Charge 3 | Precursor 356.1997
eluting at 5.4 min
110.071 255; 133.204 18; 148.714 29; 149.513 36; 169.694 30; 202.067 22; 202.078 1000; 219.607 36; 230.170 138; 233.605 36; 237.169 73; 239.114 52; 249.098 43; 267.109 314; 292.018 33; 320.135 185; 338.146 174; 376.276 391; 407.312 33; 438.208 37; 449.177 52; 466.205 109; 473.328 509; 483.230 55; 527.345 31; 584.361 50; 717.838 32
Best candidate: HEAQQPK(+229.16) [high, 99%]
Theoretical neutral mass: 1065.5770 Da | Precursor error: +0.3 ppm | Cleavages seen: 5 of 6 | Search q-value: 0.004 | Neutral mass: 1065.577 Da
Fragment assignments: 110.071 (immonium H) | 230.170 (intact tag) | 233.605 (b4 2+) | 237.169 (y2 2+) | 239.114 (a2) | 249.098 (b2-H2O) | 267.109 (b2) | 320.135 (b3-H2O) | 338.146 (b3) | 376.276 (y1) | 438.208 (a4) | 449.177 (b4-NH3) | 466.205 (b4) | 473.328 (y2) | 584.361 (y3-NH3)

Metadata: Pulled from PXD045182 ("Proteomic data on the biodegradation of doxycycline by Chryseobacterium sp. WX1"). Source organism: Chryseobacterium sp. P567. Recorded for this sample: strain: WX1; material: cells; time: 24 h; medium: doxycycline degradation medium. The protease used was trypsin. These are HCD spectra acquired on Orbitrap Exploris 480.